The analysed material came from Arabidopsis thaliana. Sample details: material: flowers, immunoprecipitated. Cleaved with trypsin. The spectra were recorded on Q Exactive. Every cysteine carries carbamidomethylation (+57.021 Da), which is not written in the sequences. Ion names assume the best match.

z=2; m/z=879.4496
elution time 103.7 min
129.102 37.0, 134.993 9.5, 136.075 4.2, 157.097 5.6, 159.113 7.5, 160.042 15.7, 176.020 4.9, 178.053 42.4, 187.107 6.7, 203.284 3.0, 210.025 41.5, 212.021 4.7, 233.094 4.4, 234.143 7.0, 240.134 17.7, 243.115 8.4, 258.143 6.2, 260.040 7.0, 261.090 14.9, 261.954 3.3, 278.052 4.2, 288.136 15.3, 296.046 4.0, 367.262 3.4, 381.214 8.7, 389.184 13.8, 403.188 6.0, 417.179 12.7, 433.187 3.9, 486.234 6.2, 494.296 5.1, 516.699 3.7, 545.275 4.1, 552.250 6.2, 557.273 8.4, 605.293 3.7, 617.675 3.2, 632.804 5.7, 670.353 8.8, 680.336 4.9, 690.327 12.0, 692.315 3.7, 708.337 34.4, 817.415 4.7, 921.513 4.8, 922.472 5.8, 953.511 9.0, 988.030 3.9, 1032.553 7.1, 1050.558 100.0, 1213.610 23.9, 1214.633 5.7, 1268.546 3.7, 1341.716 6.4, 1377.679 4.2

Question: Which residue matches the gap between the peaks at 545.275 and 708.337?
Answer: The distance between the peaks is 163.062, which fits the residue mass of tyrosine (Y), 163.063.

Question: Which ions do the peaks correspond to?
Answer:
1050.56,y9+
129.10,a2+
708.34,b6+
1213.61,y10+
240.13,int. EK-H2O
288.14,b3+
261.09,int. ME
389.18,a4+
417.18,b4+
690.33,b6-H2O+
953.51,y8+
670.35,int. PPYQAI
381.21,y3+
557.27,int. PPYQA
1032.55,y9-H2O+
234.14,y2+
1341.72,y11+
552.25,int. MEKY
486.23,int. PPYQ
258.14,int. EK
632.80,b11++
157.10,b2+
494.30,y4+
680.34,b12-H2O++
233.09,int. ME-CO
1377.68,b12+
136.08,Y immonium
545.28,b5+

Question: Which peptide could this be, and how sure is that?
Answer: GVMEKYPPYQAIFSK (confidence 99%)